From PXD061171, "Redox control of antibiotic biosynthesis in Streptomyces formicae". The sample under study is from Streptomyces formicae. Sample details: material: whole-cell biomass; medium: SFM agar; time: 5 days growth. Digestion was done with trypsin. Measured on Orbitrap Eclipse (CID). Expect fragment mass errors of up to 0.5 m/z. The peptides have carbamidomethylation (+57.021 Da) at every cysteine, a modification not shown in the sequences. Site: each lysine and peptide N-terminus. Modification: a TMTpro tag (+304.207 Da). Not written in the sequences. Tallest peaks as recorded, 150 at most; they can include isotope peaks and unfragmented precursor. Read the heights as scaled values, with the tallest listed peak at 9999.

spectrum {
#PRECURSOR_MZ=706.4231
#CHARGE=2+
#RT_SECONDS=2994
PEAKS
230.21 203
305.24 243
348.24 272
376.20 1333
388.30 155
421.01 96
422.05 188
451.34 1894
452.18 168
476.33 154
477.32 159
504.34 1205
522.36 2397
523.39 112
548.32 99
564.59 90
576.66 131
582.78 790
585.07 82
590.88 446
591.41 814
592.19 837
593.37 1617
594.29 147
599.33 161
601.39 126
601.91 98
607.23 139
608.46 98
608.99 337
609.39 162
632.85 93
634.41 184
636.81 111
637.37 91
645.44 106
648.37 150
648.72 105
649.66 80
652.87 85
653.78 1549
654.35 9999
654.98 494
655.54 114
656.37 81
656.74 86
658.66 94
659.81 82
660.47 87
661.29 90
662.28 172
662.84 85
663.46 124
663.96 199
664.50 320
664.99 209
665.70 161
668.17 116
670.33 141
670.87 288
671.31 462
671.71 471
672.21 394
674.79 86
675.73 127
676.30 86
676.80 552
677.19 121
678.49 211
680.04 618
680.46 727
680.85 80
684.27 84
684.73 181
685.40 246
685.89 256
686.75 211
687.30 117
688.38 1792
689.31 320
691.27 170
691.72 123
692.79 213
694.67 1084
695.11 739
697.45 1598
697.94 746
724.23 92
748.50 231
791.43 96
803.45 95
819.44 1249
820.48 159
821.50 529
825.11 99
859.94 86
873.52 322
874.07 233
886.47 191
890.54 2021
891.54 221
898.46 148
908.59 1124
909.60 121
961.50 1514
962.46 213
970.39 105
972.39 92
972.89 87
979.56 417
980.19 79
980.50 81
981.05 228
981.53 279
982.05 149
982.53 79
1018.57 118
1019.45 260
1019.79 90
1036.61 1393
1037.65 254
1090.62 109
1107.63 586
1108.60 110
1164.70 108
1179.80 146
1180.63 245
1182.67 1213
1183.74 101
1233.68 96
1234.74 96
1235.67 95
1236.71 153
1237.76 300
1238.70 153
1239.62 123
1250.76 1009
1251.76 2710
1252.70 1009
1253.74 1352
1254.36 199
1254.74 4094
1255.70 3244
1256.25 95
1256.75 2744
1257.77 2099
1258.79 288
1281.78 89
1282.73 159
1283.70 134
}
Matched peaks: y1 +K 451.34, y2 +A 522.36, y3 +A 593.37, y5 +DL 821.50, y6 +S 908.59, y7 +Q 1036.61, b1 +A 376.20, b2 +Q 504.34, b3 +S 591.41, b5 +DL 819.44, b6 +A 890.54, b7 +A 961.50, b4-18 688.38, b6-17 873.52, a1 348.24, parent-18^2+ 697.45, y1 13C 452.18, y2 13C 523.39, y3 13C 594.29, b5 13C 820.48, y6 13C 909.60, b7 13C 962.46, y7 13C 1037.65
Possible peptides:
#1 AQSDLAAK [0.99]
Monoisotopic mass: 1410.8328 Da
Backbone bonds with an ion: 6 of 7
From protein: Polyribonucleotide nucleotidyltransferase (pnp, A0A291QHG1)
Taxon: Streptomyces formicae
Neutral mass: 1410.832 Da
Residues whose order the peaks leave open: D4-L5